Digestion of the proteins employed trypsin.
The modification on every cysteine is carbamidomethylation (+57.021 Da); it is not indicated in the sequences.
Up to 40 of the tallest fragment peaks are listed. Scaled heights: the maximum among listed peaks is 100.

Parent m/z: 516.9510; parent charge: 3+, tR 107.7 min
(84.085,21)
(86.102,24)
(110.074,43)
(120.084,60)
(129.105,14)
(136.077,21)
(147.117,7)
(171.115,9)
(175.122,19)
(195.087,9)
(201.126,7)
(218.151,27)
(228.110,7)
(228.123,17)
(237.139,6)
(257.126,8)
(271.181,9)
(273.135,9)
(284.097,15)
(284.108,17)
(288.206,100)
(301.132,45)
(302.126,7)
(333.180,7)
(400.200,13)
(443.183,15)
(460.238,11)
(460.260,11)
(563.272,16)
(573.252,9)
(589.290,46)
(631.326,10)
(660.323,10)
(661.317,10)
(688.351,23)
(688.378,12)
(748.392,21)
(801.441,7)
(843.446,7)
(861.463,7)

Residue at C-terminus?
Arginine, symbol R.

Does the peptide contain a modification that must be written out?
None to report.

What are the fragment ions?
y1 +R 175.122, y2 +L 288.206, y4 +GD 460.260, y5 +E 589.290, y6 +V 688.351, y7 +L 801.441, b6 748.392, b11++ 631.326, y2-NH3 271.181, immonium Y 136.077

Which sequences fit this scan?
- KIQQSYLVEGDLR [99%]

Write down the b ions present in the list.
b6 and b11.